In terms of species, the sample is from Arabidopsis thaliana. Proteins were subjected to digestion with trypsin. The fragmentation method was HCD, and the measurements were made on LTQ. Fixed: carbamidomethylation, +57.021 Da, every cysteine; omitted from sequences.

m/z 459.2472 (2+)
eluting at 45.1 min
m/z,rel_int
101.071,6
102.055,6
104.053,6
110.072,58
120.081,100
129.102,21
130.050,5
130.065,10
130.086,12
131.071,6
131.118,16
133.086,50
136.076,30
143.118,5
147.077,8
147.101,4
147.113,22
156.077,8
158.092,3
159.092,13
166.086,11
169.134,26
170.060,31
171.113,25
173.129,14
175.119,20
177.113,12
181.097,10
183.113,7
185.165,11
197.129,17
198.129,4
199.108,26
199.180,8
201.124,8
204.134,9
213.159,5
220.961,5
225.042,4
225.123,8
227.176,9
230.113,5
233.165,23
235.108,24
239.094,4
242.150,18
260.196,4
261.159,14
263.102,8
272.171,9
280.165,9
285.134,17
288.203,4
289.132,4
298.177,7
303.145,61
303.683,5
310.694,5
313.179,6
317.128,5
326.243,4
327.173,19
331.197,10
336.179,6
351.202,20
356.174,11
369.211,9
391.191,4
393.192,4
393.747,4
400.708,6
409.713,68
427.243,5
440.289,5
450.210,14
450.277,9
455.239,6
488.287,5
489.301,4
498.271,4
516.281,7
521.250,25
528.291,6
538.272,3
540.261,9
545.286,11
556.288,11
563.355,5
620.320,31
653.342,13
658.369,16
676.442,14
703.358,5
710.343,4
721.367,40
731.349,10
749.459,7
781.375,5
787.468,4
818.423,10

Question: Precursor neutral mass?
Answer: 916.480 Da, which is the difference m/z − 1.00728 multiplied by 2.

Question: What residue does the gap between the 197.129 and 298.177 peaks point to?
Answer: The spacing of 101.048 matches threonine (T), whose residue mass is 101.048.

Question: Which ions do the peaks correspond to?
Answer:
m/z 110.072: imm. H
m/z 120.081: imm. F
m/z 166.086: y1
m/z 169.134: a2
m/z 197.129: b2
m/z 280.165: b3-H2O
m/z 285.134: y2-H2O
m/z 298.177: b3
m/z 303.145: y2
m/z 356.174: internal-AFH
m/z 369.211: internal-PTVA
m/z 400.708: y7-H2O++
m/z 409.713: y7++
m/z 450.210: y3
m/z 455.239: internal-VAFH
m/z 516.281: internal-PTVAF
m/z 521.250: y4
m/z 620.320: y5
m/z 653.342: internal-PTVAFH
m/z 703.358: y6-H2O
m/z 721.367: y6
m/z 818.423: y7

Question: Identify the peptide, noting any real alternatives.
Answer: VPTVAFHF
Confidence in the match: 0.99
Alternatives: none